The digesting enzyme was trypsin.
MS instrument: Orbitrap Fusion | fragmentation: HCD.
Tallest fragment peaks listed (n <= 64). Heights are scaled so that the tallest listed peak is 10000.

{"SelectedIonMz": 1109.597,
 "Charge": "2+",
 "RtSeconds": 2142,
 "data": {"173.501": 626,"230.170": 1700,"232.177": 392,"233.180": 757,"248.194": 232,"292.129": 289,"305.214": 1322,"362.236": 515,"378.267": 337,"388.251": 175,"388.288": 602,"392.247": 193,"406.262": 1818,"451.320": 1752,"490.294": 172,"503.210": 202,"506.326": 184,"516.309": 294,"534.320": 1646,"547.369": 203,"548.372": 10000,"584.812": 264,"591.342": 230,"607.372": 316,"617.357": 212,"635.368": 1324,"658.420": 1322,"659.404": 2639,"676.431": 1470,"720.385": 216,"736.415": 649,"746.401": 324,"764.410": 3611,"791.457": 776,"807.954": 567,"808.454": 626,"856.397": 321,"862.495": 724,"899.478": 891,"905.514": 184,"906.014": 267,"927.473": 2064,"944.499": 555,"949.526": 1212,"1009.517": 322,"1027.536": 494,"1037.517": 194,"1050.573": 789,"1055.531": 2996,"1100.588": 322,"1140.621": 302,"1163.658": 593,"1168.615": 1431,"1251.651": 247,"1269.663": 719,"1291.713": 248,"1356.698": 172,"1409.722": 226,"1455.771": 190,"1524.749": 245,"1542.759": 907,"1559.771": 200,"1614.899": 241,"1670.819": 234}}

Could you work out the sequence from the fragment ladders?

For precursor m/z 1109.597 and charge 2+: neutral mass 2217.179 Da.

y ions read from the C-terminal end; the starting point is water plus a proton (19.018):
y1 451.320: +432.302 = K(+304.21)
y2 548.372: +97.052 = P
y3 676.431: +128.059 = Q
y4 791.457: +115.026 = D
y5 862.495: +71.038 = A
y6 949.526: +87.031 = S
y7 1050.573: +101.047 = T
y8 1163.658: +113.085 = L/I
y9 1291.713: +128.055 = Q
Intact peptide (MH+) less the final y ion: 926.47 = a stretch of undetermined residues

b series, read from the N-terminus, beginning at a proton (1.007):
b1 406.262: +405.255 = T with the terminal +304.21
b2 534.320: +128.058 = Q
b3 635.368: +101.048 = T
b4 764.410: +129.042 = E
b5 927.473: +163.063 = Y
b6 1055.531: +128.058 = Q
b7 1168.615: +113.084 = L/I
b8 1269.663: +101.048 = T
b9 1356.698: +87.035 = S
b? 1542.759: +186.061 = a gap, perhaps W, or A + D, or E + G
b? 1670.819: +128.060 = Q
Beyond the last b ion, up to the whole peptide (MH+, less water): 529.36 = a gap, perhaps K(+304.21) + P

Answer: the peptide is [+304.2071]-TQTEYQLTSADQPK[+304.2071], with calculated mass 2217.177 Da. These steps cannot tell L from I.

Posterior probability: 99%
Matched peaks:
292.13: internal-YQ
305.21: tag ion
378.27: a1+
406.26: b1+
451.32: y1+
506.33: a2+
516.31: b2-H2O+
534.32: b2+
548.37: y2+
607.37: a3+
617.36: b3-H2O+
635.37: b3+
658.42: y3-H2O+
659.40: y3-NH3+
676.43: y3+
736.42: a4+
746.40: b4-H2O+
764.41: b4+
791.46: y4+
862.50: y5+
899.48: a5+
927.47: b5+
949.53: y6+
1027.54: a6+
1037.52: b6-H2O+
1050.57: y7+
1055.53: b6+
1100.59: precursor-H2O++
1140.62: a7+
1163.66: y8+
1168.62: b7+
1251.65: b8-H2O+
1269.66: b8+
1291.71: y9+
1356.70: b9+
1409.72: b10-H2O+
1524.75: b11-H2O+
1542.76: b11+
1670.82: b12+